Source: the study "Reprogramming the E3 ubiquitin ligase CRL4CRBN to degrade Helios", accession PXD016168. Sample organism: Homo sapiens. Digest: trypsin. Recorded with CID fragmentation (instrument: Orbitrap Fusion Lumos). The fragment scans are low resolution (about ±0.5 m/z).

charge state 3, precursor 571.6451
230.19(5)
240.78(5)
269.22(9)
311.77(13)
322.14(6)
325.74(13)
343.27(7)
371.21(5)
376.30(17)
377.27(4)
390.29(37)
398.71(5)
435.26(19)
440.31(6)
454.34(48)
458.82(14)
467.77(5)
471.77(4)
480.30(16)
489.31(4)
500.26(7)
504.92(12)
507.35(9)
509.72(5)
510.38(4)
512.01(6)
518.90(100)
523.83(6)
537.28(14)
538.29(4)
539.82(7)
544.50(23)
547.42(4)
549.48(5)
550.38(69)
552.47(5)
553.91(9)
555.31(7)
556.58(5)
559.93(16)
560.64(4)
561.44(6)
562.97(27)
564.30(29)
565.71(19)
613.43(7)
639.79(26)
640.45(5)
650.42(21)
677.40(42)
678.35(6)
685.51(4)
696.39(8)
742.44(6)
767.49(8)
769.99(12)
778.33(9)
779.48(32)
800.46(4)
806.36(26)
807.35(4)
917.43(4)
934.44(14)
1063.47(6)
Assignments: 322.14 is y2 +M[+15.9949]R | 435.26 is y3 +L | 564.30 is y4 +E | 677.40 is y5 +L | 806.36 is y6 +E | 934.44 is y7 +Q | 467.77 is y7^2 | 1063.47 is y8 +E | 343.27 is b1 +[+229.1629]-I | 480.30 is b2 +H | 240.78 is b2^2 | 537.28 is b3 +G | 269.22 is b3^2 | 650.42 is b4 +L | 325.74 is b4^2 | 779.48 is b5 +E | 390.29 is b5^2 | 454.34 is b6^2 +Q | 518.90 is b7^2 +E | 639.79 is b9^2 +LE | 696.39 is b10^2 +L | 769.99 is b11^2 +M[+15.9949] | 917.43 is y7-NH3 | 458.82 is y7-H2O^2 | 565.71 is prec-H2O^3 | 538.29 is b3+i | 678.35 is y5+i | 807.35 is y6+i
Possible peptides:
- [+229.1629]-IHGLEQELELM[+15.9949]R | firm, 99%
Calculated monoisotopic mass: 1711.9130 Da
Error: +0.3 ppm
Bond coverage: 11 of 11
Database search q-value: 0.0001
From protein: 5-azacytidine-induced protein 2 (AZI2, Q9H6S1)
Protein positions: 169-180
Taxon: Homo sapiens
Observed mass: 1711.913 Da